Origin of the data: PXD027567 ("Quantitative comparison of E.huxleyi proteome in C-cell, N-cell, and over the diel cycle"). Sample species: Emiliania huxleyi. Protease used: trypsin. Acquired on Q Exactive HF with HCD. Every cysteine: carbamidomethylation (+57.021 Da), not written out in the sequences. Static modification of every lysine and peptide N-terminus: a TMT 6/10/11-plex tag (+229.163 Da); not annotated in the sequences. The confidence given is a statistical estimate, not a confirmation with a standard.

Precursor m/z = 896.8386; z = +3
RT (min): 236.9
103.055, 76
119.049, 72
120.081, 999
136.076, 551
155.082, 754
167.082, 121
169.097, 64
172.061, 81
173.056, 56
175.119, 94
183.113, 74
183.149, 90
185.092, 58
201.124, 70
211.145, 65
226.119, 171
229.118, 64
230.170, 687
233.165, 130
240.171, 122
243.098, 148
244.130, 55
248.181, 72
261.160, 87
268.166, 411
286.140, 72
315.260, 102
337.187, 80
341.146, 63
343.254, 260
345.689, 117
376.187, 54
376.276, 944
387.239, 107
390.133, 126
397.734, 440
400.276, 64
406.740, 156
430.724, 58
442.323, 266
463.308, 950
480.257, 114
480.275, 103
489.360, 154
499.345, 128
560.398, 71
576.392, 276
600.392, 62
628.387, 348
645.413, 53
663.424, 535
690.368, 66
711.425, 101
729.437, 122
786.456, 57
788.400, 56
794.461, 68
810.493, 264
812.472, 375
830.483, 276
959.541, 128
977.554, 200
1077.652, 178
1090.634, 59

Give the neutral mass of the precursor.
From (m/z − 1.00728) × 3 we get 2687.494 Da.

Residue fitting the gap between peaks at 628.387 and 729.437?
The spacing comes out at 101.050. That corresponds to threonine (T), residue mass 101.048.

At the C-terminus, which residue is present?
The residue is lysine (K).

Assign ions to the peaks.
[(120.081, "immonium F"), (136.076, "immonium Y"), (155.082, "internal PG"), (173.056, "internal DG"), (183.113, "internal SL-H2O"), (201.124, "internal SL"), (226.119, "internal GVS-H2O"), (229.118, "internal LD"), (230.170, "whole tag"), (233.165, "internal FL-CO"), (244.130, "internal GVS"), (261.160, "internal FL"), (268.166, "internal PGL"), (286.140, "internal VGE"), (315.260, "a_1"), (343.254, "b_1"), (376.187, "internal FLD"), (376.276, "y_1"), (442.323, "b_2"), (463.308, "y_2"), (499.345, "b_3"), (576.392, "y_3"), (600.392, "a_4"), (628.387, "b_4"), (645.413, "y_4-H2O"), (663.424, "y_4"), (711.425, "b_5-H2O"), (729.437, "b_5"), (810.493, "y_5"), (812.472, "b_6-H2O"), (830.483, "b_6"), (959.541, "b_7-H2O"), (977.554, "b_7"), (1077.652, "y_8"), (1090.634, "b_8")]

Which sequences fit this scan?
LVGETTFLDGVSYPGLFSLSK (prob. 99%)

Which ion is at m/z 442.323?
The ion observed at m/z 442.323 is b_2. It represents the first 2 residues (LV), charge 1+.

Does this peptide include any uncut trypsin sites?
Missed sites: 0.

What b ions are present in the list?
b1, b2, b3, b4, b5, b6, b7 and b8.